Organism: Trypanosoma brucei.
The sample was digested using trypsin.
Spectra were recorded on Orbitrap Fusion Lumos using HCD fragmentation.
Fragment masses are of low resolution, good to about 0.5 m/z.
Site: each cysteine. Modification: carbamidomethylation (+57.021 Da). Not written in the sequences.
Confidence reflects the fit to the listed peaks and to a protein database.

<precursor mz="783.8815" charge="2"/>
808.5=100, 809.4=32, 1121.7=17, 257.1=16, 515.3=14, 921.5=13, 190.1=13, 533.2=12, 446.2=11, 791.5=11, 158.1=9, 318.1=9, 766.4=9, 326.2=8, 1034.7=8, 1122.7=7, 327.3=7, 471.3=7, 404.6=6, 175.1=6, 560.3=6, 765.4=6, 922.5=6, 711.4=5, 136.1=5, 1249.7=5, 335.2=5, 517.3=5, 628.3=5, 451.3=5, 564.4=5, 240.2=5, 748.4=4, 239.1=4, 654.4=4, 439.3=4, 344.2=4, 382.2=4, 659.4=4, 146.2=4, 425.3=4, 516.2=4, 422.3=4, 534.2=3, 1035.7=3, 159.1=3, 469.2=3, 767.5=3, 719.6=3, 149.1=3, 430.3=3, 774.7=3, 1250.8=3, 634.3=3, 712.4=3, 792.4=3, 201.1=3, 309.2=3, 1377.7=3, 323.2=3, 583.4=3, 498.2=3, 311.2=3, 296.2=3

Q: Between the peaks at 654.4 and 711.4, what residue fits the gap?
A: The separation is 57.0, consistent with glycine (G) at residue mass 57.0.

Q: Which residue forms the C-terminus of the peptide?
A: Arginine [R].

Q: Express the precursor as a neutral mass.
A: Applying (m/z − 1.00728) × 2 yields 1565.748 Da.

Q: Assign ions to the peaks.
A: y1+ +R = 175.1, y4+ +NNN = 517.3, y5+ +H = 654.4, y6+ +G = 711.4, y7+ +P = 808.5, y8+ +I = 921.5, y9+ +L = 1034.7, y10+ +S = 1121.7, y11+ +Q = 1249.7, y12+ +Q = 1377.7, b1+ +[+42.0106]-M[+15.9949] = 190.1, b2+ +Q = 318.1, b3+ +Q = 446.2, b4+ +S = 533.2, y1-NH3+ = 158.1, y7-NH3+ = 791.5, b4-H2O+ = 515.3, b5-H2O+ = 628.3, b4+ 13C = 534.2, y6+ 13C = 712.4, y7-NH3+ 13C = 792.4, y7+ 13C = 809.4, y8+ 13C = 922.5, y9+ 13C = 1035.7, y10+ 13C = 1122.7, y11+ 13C = 1250.8

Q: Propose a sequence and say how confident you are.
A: [+42.0106]-M[+15.9949]QQSLIPGHNNNR, 99%